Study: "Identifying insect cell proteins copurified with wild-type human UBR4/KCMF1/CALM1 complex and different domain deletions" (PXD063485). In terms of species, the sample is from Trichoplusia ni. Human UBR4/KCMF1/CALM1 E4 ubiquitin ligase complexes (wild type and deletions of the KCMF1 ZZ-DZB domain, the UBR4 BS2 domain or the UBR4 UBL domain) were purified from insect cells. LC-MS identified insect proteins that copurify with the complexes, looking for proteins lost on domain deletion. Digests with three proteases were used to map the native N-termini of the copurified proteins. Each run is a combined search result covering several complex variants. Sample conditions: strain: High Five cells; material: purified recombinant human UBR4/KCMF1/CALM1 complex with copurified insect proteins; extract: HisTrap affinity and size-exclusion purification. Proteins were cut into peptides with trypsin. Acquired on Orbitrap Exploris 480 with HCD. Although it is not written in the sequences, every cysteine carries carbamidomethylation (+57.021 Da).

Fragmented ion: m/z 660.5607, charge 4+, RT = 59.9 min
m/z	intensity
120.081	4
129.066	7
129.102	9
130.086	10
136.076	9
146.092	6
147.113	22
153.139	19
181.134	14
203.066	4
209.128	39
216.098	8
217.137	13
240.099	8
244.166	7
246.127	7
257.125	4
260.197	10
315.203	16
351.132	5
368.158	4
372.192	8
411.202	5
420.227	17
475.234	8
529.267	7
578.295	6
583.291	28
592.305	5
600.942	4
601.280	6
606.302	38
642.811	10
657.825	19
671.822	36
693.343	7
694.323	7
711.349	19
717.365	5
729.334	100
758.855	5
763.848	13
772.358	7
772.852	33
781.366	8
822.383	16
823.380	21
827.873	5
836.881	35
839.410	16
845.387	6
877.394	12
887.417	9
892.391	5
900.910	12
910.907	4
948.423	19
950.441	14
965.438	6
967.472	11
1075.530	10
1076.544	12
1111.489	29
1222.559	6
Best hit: [Acetyl]-MESRAGIRGGPGMDSQQQQYCLK
Conf.: 99%
PTMs: acetylation on the N-terminus
Chemical formula: C107H175N35O37S3
Error: +3.3 ppm
Protein: Zinc finger protein chinmo-like isoform X1 (LOC113493138, A0A7E5VES0)
Order not shown by the fragments: M1-G10, P11-G12
Interpreted peaks:
129.066 int AG
129.102 y1-18
130.086 y1-17
136.076 Y immonium
147.113 y1
203.066 int DS
216.098 int SQ
257.125 int QQ
260.197 y2
420.227 y3
529.267 b10^2
583.291 y4
600.942 b17^3
601.280 b17^3 isotope
606.302 b12^2
671.822 b13^2
694.323 y5-17
711.349 y5
729.334 b14^2
763.848 b15-18^2
772.852 b15^2
822.383 y6-17
827.873 b16-18^2
836.881 b16^2
839.410 y6
892.391 b17-17^2
900.910 b17^2
950.441 y7-17
967.472 y7